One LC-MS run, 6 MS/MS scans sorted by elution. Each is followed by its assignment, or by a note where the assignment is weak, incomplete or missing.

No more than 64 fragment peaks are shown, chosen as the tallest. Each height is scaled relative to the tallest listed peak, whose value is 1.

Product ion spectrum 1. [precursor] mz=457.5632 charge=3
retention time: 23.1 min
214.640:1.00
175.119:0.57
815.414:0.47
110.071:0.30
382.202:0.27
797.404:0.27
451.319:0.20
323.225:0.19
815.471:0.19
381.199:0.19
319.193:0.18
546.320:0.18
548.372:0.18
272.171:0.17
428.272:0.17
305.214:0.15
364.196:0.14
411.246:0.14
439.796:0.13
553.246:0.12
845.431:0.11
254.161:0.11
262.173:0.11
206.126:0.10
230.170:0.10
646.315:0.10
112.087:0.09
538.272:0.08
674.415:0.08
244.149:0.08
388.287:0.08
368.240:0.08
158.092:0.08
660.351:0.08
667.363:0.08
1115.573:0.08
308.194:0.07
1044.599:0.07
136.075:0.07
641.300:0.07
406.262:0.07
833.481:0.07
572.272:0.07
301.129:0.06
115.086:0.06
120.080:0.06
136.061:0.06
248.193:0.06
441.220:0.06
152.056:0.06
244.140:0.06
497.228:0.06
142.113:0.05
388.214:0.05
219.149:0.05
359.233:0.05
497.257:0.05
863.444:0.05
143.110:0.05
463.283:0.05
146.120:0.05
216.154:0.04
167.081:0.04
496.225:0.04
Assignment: (tmtpro)-TGT(ph)PSDPRR
Posterior probability: 98%
Fragment assignments: 112.09 [imm. R-NH3]; 158.09 [y1-NH3]; 175.12 [y1]; 206.13 [y3-NH3^2]; 214.64 [y3^2]; 305.21 [intact tag]; 364.20 [y6^2]; 406.26 [b1]; 411.25 [y3-NH3]; 428.27 [y3]; 463.28 [b2]; 546.32 [b3-H3PO4]; 845.43 [b6-H3PO4]

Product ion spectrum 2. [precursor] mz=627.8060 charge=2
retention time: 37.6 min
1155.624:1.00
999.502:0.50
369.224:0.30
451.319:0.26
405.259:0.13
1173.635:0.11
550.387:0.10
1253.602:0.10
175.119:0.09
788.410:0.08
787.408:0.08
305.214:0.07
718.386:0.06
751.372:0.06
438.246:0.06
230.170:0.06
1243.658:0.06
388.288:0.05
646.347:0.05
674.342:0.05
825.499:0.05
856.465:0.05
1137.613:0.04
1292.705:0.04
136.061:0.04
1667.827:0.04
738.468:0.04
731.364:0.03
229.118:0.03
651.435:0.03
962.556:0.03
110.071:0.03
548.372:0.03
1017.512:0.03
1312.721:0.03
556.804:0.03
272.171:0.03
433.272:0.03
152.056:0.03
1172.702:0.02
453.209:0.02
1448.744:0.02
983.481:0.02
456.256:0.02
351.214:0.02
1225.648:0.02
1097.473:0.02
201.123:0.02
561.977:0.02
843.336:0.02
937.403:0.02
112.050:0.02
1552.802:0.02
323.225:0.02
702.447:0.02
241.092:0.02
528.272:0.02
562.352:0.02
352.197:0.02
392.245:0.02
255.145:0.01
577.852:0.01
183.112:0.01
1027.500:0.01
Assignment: (tmtpro)-TPTDS(ph)PPR
Posterior probability: 60%
Other contenders: (tmtpro)-T(ph)PTDSPPR, probability 20%; (tmtpro)-TPT(ph)DSPPR, probability 10%
Fragment assignments (first sequence): 175.12 [y1]; 255.15 [y2-NH3]; 272.17 [y2]; 305.21 [intact tag]; 351.21 [y3-H2O]; 352.20 [y3-NH3]; 369.22 [y3]; 438.25 [y4-H3PO4]; 751.37 [y7-H3PO4]; 788.41 [b5-H3PO4]

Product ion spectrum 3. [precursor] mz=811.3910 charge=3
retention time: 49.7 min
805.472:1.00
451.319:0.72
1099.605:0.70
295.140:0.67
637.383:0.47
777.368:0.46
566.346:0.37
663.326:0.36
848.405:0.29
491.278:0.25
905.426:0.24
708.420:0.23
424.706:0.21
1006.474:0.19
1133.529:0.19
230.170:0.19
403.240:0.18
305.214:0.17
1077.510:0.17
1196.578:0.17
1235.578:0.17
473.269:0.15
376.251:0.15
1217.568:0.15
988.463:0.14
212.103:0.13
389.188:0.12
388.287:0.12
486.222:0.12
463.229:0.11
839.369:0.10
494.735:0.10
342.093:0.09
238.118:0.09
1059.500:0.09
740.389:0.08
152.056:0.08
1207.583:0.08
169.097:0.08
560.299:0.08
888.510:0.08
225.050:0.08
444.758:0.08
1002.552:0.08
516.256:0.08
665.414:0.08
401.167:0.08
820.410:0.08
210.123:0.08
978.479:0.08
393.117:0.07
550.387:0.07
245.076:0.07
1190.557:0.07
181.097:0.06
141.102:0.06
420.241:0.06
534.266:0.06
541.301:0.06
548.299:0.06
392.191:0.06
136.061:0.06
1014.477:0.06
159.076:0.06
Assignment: (tmtpro)-ADGDNAGTAGTPGGT(ph)PAADK(tmtpro)
Posterior probability: 99%
Fragment assignments: 141.10 [internal PA-CO]; 159.08 [internal GT]; 169.10 [internal PA]; 212.10 [internal PGG]; 305.21 [intact tag]; 376.25 [b1]; 393.12 [internal PGGT(ph)]; 403.24 [y5^2]; 444.76 [y6-H3PO4^2]; 451.32 [y1]; 473.27 [b2-H2O]; 491.28 [b2]; 548.30 [b3]; 566.35 [y2]; 637.38 [y3]; 663.33 [b4]; 708.42 [y4]; 777.37 [b5]; 805.47 [y5]; 820.41 [a6]; 848.41 [b6]; 888.51 [y6-H3PO4]; 905.43 [b7]; 978.48 [a8]; 988.46 [b8-H2O]; 1002.55 [y8-H3PO4]; 1006.47 [b8]; 1059.50 [b9-H2O]; 1077.51 [b9]; 1099.61 [y9-H3PO4]; 1207.58 [a11]; 1217.57 [b11-H2O]; 1235.58 [b11]

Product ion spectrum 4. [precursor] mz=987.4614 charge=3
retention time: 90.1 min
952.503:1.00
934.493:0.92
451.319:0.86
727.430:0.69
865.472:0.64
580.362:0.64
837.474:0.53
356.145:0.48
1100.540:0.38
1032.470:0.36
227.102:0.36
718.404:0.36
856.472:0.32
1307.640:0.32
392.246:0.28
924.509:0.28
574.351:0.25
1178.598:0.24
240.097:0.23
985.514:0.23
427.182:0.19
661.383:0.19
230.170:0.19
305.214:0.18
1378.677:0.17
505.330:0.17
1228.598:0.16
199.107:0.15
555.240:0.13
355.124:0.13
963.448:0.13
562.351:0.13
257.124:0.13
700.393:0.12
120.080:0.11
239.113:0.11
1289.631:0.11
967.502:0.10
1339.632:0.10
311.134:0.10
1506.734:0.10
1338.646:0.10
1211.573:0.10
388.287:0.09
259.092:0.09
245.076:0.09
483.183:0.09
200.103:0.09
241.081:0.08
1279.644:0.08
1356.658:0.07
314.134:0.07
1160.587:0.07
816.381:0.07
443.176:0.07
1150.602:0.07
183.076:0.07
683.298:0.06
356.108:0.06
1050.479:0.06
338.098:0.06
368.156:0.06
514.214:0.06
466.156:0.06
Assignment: (tmtpro)-SLS(ph)SGFSPEEAQQQDEEFEK(tmtpro)
Posterior probability: 75%
Other contenders: (tmtpro)-SLSS(ph)GFSPEEAQQQDEEFEK(tmtpro), probability 25%
Fragment assignments (first sequence): 120.08 [imm. F]; 199.11 [internal PE-CO]; 200.10 [internal AQ]; 227.10 [internal PE]; 241.08 [internal EE-H2O]; 245.08 [internal DE]; 257.12 [internal QQ]; 259.09 [internal EE]; 305.21 [intact tag]; 314.13 [internal SPE]; 356.15 [internal PEE]; 392.25 [b1]; 427.18 [internal PEEA]; 443.18 [internal SPEE]; 451.32 [y1]; 505.33 [b2]; 555.24 [internal PEEAQ]; 562.35 [y2-H2O]; 574.35 [b3-H3PO4]; 580.36 [y2]; 661.38 [b4-H3PO4]; 683.30 [internal PEEAQQ]; 718.40 [b5-H3PO4]; 727.43 [y3]; 816.38 [b5]; 856.47 [y4]; 865.47 [b6-H3PO4]; 952.50 [b7-H3PO4]; 963.45 [b6]; 967.50 [y5-H2O]; 985.51 [y5]; 1032.47 [b7-H2O]; 1050.48 [b7]; 1100.54 [y6]; 1178.60 [b9-H3PO4]; 1211.57 [y7-NH3]; 1228.60 [y7]; 1307.64 [b10-H3PO4]; 1338.65 [y8-H2O]; 1339.63 [y8-NH3]; 1356.66 [y8]; 1378.68 [b11-H3PO4]; 1506.73 [b12-H3PO4]

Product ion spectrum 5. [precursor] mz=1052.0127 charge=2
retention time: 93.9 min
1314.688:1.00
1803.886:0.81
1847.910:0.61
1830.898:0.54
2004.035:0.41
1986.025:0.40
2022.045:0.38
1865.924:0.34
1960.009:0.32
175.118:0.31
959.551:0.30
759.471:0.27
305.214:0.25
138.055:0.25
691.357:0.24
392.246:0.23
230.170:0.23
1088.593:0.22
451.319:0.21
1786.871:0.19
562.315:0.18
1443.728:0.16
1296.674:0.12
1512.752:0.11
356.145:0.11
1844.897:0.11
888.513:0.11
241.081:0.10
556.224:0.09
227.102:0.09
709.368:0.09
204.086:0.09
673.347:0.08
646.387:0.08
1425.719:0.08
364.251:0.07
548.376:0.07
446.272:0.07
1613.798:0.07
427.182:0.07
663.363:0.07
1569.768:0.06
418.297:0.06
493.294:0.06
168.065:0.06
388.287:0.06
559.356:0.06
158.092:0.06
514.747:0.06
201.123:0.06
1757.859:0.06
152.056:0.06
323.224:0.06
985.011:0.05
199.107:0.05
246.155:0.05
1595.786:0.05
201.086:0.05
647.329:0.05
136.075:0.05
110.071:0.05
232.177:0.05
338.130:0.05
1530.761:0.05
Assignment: (tmtpro)-STS(ph)EPEEAELSLSLAR
Posterior probability: 98%
Fragment assignments: 158.09 [y1-NH3]; 175.12 [y1]; 199.11 [internal EP-CO]; 201.09 [internal EA]; 201.12 [internal LS]; 227.10 [internal EP]; 246.16 [y2]; 305.21 [intact tag]; 356.15 [internal EPE]; 364.25 [a1]; 392.25 [b1]; 427.18 [internal PEEA]; 446.27 [y4]; 493.29 [b2]; 556.22 [internal PEEAE]; 559.36 [y5]; 562.32 [b3-H3PO4]; 646.39 [y6]; 691.36 [b4-H3PO4]; 759.47 [y7]; 888.51 [y8]; 959.55 [y9]; 1088.59 [y10]; 1296.67 [y12-H2O]; 1314.69 [y12]; 1425.72 [y13-H2O]; 1443.73 [y13]; 1512.75 [y14-H3PO4]; 1613.80 [y15-H3PO4]

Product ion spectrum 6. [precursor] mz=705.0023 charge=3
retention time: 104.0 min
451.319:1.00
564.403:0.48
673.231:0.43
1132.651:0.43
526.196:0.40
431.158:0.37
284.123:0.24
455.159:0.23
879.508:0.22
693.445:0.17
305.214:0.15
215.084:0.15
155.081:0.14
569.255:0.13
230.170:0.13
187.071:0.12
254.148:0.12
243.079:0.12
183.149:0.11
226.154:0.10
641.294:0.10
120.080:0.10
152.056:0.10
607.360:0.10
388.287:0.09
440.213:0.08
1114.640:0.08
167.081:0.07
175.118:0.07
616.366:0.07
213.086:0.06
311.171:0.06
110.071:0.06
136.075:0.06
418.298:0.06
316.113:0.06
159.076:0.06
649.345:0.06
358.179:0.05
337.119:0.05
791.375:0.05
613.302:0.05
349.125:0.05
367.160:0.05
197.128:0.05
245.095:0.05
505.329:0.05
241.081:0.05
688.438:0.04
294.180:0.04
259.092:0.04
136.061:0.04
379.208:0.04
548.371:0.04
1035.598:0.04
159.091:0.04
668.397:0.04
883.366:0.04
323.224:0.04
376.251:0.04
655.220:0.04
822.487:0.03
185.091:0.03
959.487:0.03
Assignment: (ac)-S(ph)MPDAM(ox)PLPGVGEELK(tmtpro)
Posterior probability: 99%
Fragment assignments: 155.08 [internal PG]; 159.08 [internal DA-CO]; 185.09 [internal PD-CO]; 187.07 [internal DA]; 213.09 [internal PD]; 241.08 [internal EE-H2O]; 243.08 [b2-H3PO4]; 245.10 [internal M(ox)P]; 254.15 [internal PGV]; 259.09 [internal EE]; 284.12 [internal PDA]; 305.21 [intact tag]; 311.17 [internal PGVG]; 316.11 [internal GEE]; 358.18 [internal M(ox)PL]; 431.16 [internal PDAM(ox)]; 440.21 [internal PGVGE]; 451.32 [y1]; 455.16 [b4-H3PO4]; 526.20 [b5-H3PO4]; 564.40 [y2]; 569.26 [internal PGVGEE]; 641.29 [internal PDAM(ox)PL]; 673.23 [b6-H3PO4]; 693.45 [y3]; 822.49 [y4]; 879.51 [y5]; 883.37 [b8-H3PO4]; 1035.60 [y7]; 1114.64 [y8-H2O]; 1132.65 [y8]

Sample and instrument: Species: Mus musculus. The sample: material: chondrocytes; extract: phosphopeptide enriched (Fe-NTA); fraction: 08. The enzyme used for digestion was trypsin. The instrument in this experiment was Orbitrap Fusion Lumos.